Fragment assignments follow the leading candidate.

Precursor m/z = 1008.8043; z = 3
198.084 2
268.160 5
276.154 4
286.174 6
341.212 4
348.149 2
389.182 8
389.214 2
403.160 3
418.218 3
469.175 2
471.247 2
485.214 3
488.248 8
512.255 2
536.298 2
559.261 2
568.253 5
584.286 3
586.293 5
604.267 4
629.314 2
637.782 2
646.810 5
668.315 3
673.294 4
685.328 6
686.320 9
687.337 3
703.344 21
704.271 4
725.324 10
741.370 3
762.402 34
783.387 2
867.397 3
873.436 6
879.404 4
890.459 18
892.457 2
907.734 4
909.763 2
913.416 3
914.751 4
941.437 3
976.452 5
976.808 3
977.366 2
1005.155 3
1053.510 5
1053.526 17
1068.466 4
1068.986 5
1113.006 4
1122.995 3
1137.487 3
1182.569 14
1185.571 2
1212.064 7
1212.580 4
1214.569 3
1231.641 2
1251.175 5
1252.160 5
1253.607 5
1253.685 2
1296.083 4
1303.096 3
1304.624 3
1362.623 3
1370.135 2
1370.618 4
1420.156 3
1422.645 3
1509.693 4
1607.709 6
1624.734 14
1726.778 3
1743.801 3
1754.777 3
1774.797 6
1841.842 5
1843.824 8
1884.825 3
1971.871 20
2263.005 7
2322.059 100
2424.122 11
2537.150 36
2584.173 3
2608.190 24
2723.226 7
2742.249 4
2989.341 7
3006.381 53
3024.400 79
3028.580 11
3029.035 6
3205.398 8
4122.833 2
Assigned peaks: {"276.154": "y2", "536.298": "y4", "762.402": "y6", "890.459": "y7", "1053.526": "y8", "1182.569": "y9", "1253.607": "y10", "867.397": "y14++", "1884.825": "y15", "1113.006": "y19++", "2322.059": "y20", "1212.064": "y21++", "2537.150": "y22", "2608.190": "y23", "1370.135": "y24++", "286.174": "b3", "488.248": "b5", "703.344": "b7", "1362.623": "b14", "1509.693": "b15", "1624.734": "b16", "1971.871": "b19", "2263.005": "b21", "873.436": "y7-NH3", "1296.083": "y23-NH3++", "584.286": "b6-H2O", "685.328": "b7-H2O", "686.320": "b7-NH3", "1607.709": "b16-NH3", "1754.777": "b17-NH3", "2584.173": "b24-H2O", "3024.400": "parent", "389.182": "int(YQP)"}
Best candidate: VSVMANTPSGPVEAFDFAEYQPELFEK with a sodium ion in place of a proton (+21.982 Da) (unlocalised), probability 90%
Protein match: Collagen alpha-3(VI) chain (Col6a3, E9PWQ3); Residues: 1884-1910; Species: Mus musculus; Neutral mass: 3023.391 Da

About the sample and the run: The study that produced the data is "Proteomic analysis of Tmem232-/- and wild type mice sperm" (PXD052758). Sampled organism(s): Mus musculus. Sample conditions: material: sperm from caudal epididymis; time: 8 weeks old; multiplexed genotypes: Tmem232 knockout and wild type. Digestion of the proteins employed trypsin. The spectra were recorded on timsTOF Pro. Peaks come from MaxQuant's processed lists, in which most multiply charged fragments are given as 1+.